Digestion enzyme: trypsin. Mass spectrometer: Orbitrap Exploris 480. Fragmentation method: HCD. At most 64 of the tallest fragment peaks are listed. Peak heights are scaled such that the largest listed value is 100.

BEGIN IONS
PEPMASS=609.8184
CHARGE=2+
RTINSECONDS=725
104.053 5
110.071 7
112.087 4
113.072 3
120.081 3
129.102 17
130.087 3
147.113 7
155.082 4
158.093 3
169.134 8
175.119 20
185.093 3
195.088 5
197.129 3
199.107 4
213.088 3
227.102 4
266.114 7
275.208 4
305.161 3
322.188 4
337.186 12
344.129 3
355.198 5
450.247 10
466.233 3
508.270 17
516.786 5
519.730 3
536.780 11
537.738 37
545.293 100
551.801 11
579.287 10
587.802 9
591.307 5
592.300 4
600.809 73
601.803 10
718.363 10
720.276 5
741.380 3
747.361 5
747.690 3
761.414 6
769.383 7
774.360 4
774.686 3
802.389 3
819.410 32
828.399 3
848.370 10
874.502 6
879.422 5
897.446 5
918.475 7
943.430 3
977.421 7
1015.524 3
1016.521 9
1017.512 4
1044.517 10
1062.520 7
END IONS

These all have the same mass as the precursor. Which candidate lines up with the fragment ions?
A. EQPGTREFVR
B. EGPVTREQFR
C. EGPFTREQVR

B, EGPVTREQFR. The counts of b and y ions that match are 3 for A, 9 for B and 4 for C.

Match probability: 99%
Labelled peaks:
175.119: y(1) +R
322.188: y(2) +F
450.247: y(3) +Q
579.287: y(4) +E
516.786: y(8)++
545.293: y(9)++ +G
769.383: b(7)
897.446: b(8) +Q
1044.517: b(9) +F
158.093: y(1)-NH3
305.161: y(2)-NH3
718.363: y(5)-NH3
819.410: y(6)-NH3
918.475: y(7)-NH3
1015.524: y(8)-NH3
508.270: y(8)-NH3++
536.780: y(9)-NH3++
266.114: b(3)-H2O
466.233: b(5)-H2O
879.422: b(8)-H2O
1016.521: a(9)
600.809: p-H2O++
155.082: GP internal
169.134: PV-CO internal
197.129: PV internal
355.198: GPVT internal
112.087: Imm-R-NH3
120.081: Imm-F